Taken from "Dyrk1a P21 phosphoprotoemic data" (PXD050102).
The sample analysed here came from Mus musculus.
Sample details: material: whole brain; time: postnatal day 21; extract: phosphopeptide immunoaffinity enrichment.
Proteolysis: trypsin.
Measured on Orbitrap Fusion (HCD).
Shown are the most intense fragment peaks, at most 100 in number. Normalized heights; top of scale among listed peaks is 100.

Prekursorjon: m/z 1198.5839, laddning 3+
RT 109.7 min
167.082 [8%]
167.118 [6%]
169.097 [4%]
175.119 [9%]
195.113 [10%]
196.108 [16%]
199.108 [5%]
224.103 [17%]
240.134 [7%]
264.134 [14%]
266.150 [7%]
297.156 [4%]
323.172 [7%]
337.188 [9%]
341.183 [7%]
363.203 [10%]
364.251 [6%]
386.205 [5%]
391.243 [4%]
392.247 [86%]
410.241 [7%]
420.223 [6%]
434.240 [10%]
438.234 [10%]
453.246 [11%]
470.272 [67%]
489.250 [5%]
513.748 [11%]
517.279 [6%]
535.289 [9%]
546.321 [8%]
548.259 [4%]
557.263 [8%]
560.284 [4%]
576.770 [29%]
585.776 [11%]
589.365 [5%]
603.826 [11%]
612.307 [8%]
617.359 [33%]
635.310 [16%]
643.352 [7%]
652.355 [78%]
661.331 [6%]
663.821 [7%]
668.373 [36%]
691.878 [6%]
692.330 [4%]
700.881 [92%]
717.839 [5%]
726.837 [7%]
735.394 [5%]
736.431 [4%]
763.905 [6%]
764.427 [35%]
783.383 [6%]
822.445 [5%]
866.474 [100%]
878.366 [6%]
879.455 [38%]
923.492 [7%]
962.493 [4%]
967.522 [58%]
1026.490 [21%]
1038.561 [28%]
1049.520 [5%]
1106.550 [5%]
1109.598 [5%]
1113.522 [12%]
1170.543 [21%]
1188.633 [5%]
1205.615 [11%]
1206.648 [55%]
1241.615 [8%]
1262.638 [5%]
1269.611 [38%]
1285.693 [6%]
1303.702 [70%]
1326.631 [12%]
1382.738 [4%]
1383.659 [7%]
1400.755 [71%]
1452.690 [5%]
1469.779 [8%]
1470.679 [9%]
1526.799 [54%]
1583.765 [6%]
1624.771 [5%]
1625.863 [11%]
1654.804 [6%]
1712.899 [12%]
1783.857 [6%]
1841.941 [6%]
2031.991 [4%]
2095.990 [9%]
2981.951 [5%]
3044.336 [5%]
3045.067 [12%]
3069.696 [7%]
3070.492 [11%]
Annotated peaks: 175.119 (y1+) | 470.272 (y4+) | 668.373 (y6+) | 866.474 (y8+) | 967.522 (y9+) | 1038.561 (y10+) | 1109.598 (y11+) | 1206.648 (y12+) | 603.826 (y12++) | 1303.702 (y13+) | 652.355 (y13++) | 1400.755 (y14+) | 700.881 (y14++) | 1624.771 (y16+) | 392.247 (b1+) | 546.321 (b3+) | 617.359 (b4+) | 764.427 (b5+) | 879.455 (b6+) | 1026.490 (b7+) | 1113.522 (b8+) | 1170.543 (b9+) | 1269.611 (b10+) | 1326.631 (b11+) | 1383.659 (b12+) | 1470.679 (b13+) | 1583.765 (b14+) | 1654.804 (b15+) | 1783.857 (b16+) | 453.246 (y4-NH3+) | 1188.633 (y12-H2O+) | 1285.693 (y13-H2O+) | 643.352 (y13-H2O++) | 1382.738 (y14-H2O+) | 691.878 (y14-H2O++) | 1469.779 (y15-H3PO4+) | 735.394 (y15-H3PO4++) | 1526.799 (y16-H3PO4+) | 763.905 (y16-H3PO4++) | 1625.863 (y17-H3PO4+) | 1712.899 (y18-H3PO4+) | 1841.941 (y19-H3PO4+) | 962.493 (b7-CH4SO+) | 1049.520 (b8-CH4SO+) | 1106.550 (b9-CH4SO+) | 1205.615 (b10-CH4SO+) | 1262.638 (b11-CH4SO+) | 2095.990 (b20-H3PO4+) | 364.251 (a1+) | 589.365 (a4+) | 736.431 (a5+) | 1241.615 (a10+) | 167.118 (internal PP-CO) | 169.097 (internal PA) | 195.113 (internal PP) | 199.108 (internal TP) | 240.134 (internal PAA) | 266.150 (internal PPA) | 337.188 (internal PPAA) | 341.183 (internal PAAT) | 363.203 (internal PPPA) | 434.240 (internal PPPAA) | 438.234 (internal PPAAT) | 535.289 (internal PPPAAT)
Ranking:
- [TMTpro]-SPGAFDM[Oxidation]SGVGGSLAESVGS[Phospho]PPPAATPTPTPPTR, 0.99
PTMs: a TMTpro tag on the N-terminus, oxidation on M7 and phosphorylation on S20; Chemical formula: C146[13C]7H243N38[15N]2O55PS; Precursor error: +6.0 ppm; Residues whose order the peaks leave open: P2-G3, S17-V18, G19-S20, P27-T28, P29-T30, P31-T33